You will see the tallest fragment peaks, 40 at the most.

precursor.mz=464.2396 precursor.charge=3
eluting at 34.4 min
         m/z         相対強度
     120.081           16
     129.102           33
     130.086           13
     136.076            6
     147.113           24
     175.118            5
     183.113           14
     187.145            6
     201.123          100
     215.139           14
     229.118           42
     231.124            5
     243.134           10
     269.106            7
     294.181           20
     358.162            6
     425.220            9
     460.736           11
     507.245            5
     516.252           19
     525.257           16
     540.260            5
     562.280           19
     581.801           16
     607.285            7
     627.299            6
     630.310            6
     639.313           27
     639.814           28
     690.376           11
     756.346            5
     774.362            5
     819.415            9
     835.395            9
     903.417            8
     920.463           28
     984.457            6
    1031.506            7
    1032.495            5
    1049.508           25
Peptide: IDIETEKHMFK, probability 99%
Formula: C62H99N15O19S
Error: +0.5 ppm
Explained intensity: 85%
Cleavages seen: 10 of 10
Organism: Dicentrarchus labrax
Order not shown by the fragments: none
Assignments: 120.081 -> imm(F), 129.102 -> y1-H2O, 130.086 -> y1-NH3, 147.113 -> y1, 201.123 -> a2, 215.139 -> int(IE-CO), 229.118 -> b2, 243.134 -> int(IE), 269.106 -> int(HM), 294.181 -> y2, 358.162 -> int(DIE), 425.220 -> y3, 460.736 -> y7++, 516.252 -> y8-H2O++, 525.257 -> y8++, 540.260 -> b9-H2O++, 562.280 -> y4, 581.801 -> y9++, 630.310 -> y10-H2O++, 639.313 -> y10++, 639.814 -> y10++ 13C, 690.376 -> y5, 819.415 -> y6, 920.463 -> y7, 1031.506 -> y8-H2O, 1049.508 -> y8

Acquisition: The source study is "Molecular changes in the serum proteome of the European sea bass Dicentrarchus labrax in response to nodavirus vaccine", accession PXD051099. The sample derives from Dicentrarchus labrax. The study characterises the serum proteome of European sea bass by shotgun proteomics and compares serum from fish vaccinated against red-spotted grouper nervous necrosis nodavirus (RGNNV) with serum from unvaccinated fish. Recorded for this sample: material: blood serum. The proteins had been digested by trypsin. For these measurements the instrument was Orbitrap Exploris 480.